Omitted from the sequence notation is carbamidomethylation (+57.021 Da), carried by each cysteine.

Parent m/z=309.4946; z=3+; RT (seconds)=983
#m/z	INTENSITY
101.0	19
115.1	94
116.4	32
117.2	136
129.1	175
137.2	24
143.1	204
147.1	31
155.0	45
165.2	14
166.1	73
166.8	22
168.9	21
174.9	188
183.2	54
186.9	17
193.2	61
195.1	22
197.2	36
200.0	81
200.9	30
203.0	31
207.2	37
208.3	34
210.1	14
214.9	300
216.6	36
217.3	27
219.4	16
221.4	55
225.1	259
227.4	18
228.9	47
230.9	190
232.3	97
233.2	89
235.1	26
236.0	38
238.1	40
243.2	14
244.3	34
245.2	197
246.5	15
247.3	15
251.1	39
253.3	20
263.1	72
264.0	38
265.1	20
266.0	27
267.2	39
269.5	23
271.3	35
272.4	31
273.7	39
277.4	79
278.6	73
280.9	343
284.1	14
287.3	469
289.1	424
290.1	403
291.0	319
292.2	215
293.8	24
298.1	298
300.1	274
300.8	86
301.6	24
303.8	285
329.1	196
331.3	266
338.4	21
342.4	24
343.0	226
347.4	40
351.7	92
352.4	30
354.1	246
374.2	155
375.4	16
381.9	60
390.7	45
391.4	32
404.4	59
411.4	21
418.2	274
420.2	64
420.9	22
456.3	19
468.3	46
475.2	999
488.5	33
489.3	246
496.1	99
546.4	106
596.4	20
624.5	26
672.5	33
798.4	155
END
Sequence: SHENKPSK, very high, 99%
PTMs: none
Theoretical neutral mass: 925.4617 Da
Precursor error: +0.2 ppm
Share of listed intensity explained: 21%
Cleavages seen: 6 of 7
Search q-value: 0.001
Protein match: Uncharacterized protein (AVEN_51538_1, A0A8X6TCS2)
Protein positions: 256-263
Organism: Nephila pilipes
Neutral mass: 925.462 Da
Order not fixed by the main ion series: P6-S7
Ions assigned:
287.3  y5++
280.9  y7+++
303.8  prec-H2O+++
331.3  y3+
225.1  b2+
354.1  b3+
129.1  y1-H2O+
351.7  y6++
468.3  b4+
147.1  y1+
596.4  b5+

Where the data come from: organism=Nephila pilipes. Sample conditions: material: dragline silk. Digest: trypsin. The data come from LTQ Orbitrap. Fragment masses are of low resolution, good to about 0.5 m/z.